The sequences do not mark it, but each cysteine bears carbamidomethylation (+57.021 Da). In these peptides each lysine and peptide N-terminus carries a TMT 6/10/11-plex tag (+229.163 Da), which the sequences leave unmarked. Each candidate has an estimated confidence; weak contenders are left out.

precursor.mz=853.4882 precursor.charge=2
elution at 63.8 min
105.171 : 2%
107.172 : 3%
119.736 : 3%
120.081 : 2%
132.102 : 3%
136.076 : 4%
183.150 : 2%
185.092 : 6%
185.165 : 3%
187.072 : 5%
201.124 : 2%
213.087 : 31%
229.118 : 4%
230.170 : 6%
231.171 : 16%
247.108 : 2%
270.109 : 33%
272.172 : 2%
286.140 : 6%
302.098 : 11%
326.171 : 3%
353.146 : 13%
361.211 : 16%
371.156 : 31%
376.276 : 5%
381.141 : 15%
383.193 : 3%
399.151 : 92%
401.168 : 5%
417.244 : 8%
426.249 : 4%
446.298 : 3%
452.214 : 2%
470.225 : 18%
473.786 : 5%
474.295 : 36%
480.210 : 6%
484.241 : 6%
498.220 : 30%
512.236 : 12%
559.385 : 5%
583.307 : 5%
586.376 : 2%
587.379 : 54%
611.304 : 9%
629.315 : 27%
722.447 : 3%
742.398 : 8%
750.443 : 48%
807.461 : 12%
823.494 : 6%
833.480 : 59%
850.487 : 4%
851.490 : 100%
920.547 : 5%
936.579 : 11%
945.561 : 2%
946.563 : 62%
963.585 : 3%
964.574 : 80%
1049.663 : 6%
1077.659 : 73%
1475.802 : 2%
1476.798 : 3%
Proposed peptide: MLIYTILPDGEVI
Chance of being right: 99%
Monoisotopic mass: 1704.9575 Da
Precursor error: +2.6 ppm
Bond coverage: 9 of 12
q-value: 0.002
Observed mass: 1704.962 Da
Specificity: one end was not made by the enzyme
Interpreted peaks: 132.102 y1; 231.171 y2; 629.315 y6; 742.398 y7; 361.211 b1; 474.295 b2; 587.379 b3; 750.443 b4; 851.490 b5; 964.574 b6; 1077.659 b7; 1475.802 b11; 611.304 y6-H2O; 833.480 b5-H2O; 946.563 b6-H2O; 446.298 a2; 559.385 a3; 722.447 a4; 823.494 a5; 936.579 a6; 1049.663 a7; 185.092 int. PD-CO; 187.072 int. GE; 201.124 int. EV-CO; 213.087 int. PD; 229.118 int. EV; 270.109 int. PDG; 286.140 int. GEV; 302.098 int. DGE; 326.171 int. LPD; 383.193 int. LPDG; 399.151 int. PDGE; 401.168 int. DGEV; 498.220 int. PDGEV; 136.076 immonium Y; 230.170 tag ion; 1476.798 b11 isotope

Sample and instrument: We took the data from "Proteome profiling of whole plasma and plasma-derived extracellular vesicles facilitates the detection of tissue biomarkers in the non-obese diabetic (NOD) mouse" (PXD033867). The sample originates from Mus musculus. The sample: strain: NOD; fraction: HiRIEF fraction 02. Proteins were cut into peptides with trypsin. Fragmentation by HCD; spectra measured on Q Exactive HF.